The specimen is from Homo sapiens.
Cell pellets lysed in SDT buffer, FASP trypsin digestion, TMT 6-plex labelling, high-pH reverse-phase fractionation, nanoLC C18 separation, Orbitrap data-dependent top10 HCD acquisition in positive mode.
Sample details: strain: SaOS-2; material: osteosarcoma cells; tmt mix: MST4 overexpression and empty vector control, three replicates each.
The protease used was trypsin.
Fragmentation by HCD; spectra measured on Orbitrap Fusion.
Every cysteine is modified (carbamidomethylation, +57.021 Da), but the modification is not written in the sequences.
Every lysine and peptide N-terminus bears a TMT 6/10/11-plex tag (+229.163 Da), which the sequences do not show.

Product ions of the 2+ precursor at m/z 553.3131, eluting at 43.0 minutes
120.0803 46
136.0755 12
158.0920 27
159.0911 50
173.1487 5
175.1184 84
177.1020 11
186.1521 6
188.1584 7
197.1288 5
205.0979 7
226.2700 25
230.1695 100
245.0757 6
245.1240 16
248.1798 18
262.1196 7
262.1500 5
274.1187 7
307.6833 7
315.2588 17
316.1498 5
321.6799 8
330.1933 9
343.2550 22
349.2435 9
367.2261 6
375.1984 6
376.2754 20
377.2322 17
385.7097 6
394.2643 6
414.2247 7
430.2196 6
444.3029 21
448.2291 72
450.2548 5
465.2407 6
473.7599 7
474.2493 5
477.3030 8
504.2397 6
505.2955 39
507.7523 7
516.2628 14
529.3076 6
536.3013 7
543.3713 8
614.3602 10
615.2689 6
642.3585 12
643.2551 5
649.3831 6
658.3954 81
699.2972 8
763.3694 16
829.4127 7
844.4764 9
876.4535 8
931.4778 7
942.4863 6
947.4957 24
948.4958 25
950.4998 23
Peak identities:
230.1695	cleaved tag
175.1184	y1
658.3954	b4
448.2291	y3
159.0911	imm(W)
158.0920	y1-NH3
343.2550	b1
444.3029	b2
315.2588	a1
763.3694	y6
245.1240	y2-NH3
844.4764	b5
543.3713	b3
274.1187	WS internal
430.2196	y3-H2O
262.1500	y2
316.1498	TVD internal
Call: LTVDWSR, 0.99
Modifications: only the fixed ones
Error: -1.3 ppm
Share of listed intensity explained: 52%
Bond coverage: 6 of 6
Protein: Centrosome-associated protein CEP250 (CEP250, Q9BV73)
Location: 141-147
Protein's organism: Homo sapiens
Observed mass: 1104.612 Da
Stretches of unproven order: none